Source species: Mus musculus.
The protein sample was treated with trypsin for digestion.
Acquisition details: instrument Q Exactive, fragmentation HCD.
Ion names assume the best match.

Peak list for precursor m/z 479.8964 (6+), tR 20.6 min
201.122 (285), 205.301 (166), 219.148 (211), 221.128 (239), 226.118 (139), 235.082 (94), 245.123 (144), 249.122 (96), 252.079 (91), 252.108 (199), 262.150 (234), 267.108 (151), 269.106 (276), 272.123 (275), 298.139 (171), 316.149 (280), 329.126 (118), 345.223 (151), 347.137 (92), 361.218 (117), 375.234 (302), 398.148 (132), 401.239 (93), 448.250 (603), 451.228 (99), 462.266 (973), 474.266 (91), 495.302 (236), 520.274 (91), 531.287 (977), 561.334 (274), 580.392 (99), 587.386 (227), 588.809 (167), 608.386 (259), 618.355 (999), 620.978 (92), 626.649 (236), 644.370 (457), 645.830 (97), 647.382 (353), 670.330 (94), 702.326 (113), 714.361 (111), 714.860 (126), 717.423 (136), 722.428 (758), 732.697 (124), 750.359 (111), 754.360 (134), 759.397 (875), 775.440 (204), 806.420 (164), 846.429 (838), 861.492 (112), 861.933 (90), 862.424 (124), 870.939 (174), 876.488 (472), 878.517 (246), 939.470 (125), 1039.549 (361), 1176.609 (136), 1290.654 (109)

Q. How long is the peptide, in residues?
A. 24 amino acid residues.

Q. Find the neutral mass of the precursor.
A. 2873.335 Da [(m/z − 1.00728) × 6].

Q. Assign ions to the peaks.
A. 245.123 is y(2)-17; 262.150 is y(2); 272.123 is b(3); 329.126 is C[+57.0215]SV-18 internal; 347.137 is C[+57.0215]SV internal; 375.234 is y(3); 398.148 is MHE internal; 451.228 is HEAL internal; 462.266 is y(4); 520.274 is y(8)(2+); 588.809 is y(9)(2+); 626.649 is y(15)(3+); 645.830 is y(10)(2+); 647.382 is y(5); 670.330 is y(16)(3+); 714.361 is y(11)(2+); 714.860 is y(11)(2+) iso1; 775.440 is y(6); 806.420 is y(13)(2+); 861.933 is y(14)-18(2+); 862.424 is y(14)-17(2+); 870.939 is y(14)(2+); 876.488 is y(7); 939.470 is y(15)(2+); 1039.549 is y(8); 1176.609 is y(9); 1290.654 is y(10)

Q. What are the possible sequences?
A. GDVFTC[+57.0215]SVMHEALHNHYTQK[+57.0215]SISR (prob. 0.90)

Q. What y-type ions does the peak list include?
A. y2, y3, y4, y5, y6, y7, y8, y9, y10, y11, y13, y14, y15 and y16.

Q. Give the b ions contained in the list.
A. b3.

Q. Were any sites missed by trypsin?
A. No missed cleavages.

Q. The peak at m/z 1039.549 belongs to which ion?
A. The signal at m/z 1039.549 corresponds to y(8), namely the last 8 residues (YTQKSISR), charge 1+.